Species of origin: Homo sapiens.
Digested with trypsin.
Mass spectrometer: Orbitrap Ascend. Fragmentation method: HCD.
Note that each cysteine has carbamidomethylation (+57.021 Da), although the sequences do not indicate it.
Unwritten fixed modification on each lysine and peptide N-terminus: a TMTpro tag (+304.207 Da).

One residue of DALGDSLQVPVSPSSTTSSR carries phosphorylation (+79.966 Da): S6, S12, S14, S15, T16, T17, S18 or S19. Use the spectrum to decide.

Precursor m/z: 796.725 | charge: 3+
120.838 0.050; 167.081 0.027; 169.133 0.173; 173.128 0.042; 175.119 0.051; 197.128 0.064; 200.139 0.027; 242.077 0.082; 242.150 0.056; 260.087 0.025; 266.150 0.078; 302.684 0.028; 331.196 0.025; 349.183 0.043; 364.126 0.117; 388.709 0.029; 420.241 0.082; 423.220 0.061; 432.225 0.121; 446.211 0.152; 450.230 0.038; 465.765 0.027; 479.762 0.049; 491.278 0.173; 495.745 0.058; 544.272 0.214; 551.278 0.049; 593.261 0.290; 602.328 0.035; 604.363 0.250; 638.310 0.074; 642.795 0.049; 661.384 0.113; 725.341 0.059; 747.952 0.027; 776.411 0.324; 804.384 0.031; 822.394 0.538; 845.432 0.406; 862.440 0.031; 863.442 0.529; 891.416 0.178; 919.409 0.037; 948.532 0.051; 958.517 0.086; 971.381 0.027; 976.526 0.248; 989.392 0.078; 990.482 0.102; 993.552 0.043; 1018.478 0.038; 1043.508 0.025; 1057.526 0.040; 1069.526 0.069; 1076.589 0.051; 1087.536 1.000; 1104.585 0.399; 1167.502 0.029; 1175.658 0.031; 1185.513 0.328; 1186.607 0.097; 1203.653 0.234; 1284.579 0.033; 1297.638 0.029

y(7) at 725.341 and y(8) at 822.394: consistent with S12, not with S14. y(6) at 638.310, y(7) at 725.341 and y(8) at 822.394: consistent with S12, not with S15. Compatible with y(6) at 638.310, y(7) at 725.341 and y(8) at 822.394: S12. Not compatible: T16. The peptide is DALGDSLQVPVS[+79.9663]PSSTTSSR, with the modification on S12.

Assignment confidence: high
Annotated peaks: 1087.536: y(11)-H3PO4, 822.394: y(8), 863.442: b(6), 845.432: b(6)-H2O, 1104.585: b(8), 1185.513: y(11), 776.411: b(5), 593.261: y(11)²⁺, 604.363: b(3), 976.526: b(7), 1203.653: b(9), 544.272: y(11)-H3PO4²⁺, 891.416: y(9)-H3PO4, 491.278: b(2), 169.133: internal-VP-CO, 446.211: y(9)-H3PO4²⁺, 432.225: y(4)-H2O, 364.126: internal-PVS[+79.9663], 661.384: b(4), 990.482: y(10)-H3PO4, 958.517: b(7)-H2O, 242.077: internal-GDS-H2O, 420.241: b(1), 989.392: y(9), 638.310: y(6), 197.128: internal-VP, 725.341: y(7), 495.745: y(10)-H3PO4²⁺, 242.150: internal-LQ, 175.119: y(1), 1076.589: a(8), 948.532: a(7), 642.795: y(12)²⁺, 551.278: y(5), 349.183: y(3), 450.230: y(4), 1284.579: y(12), 1175.658: a(9), 804.384: y(8)-H2O, 1167.502: y(11)-H2O, 971.381: y(9)-H2O, 260.087: internal-GDS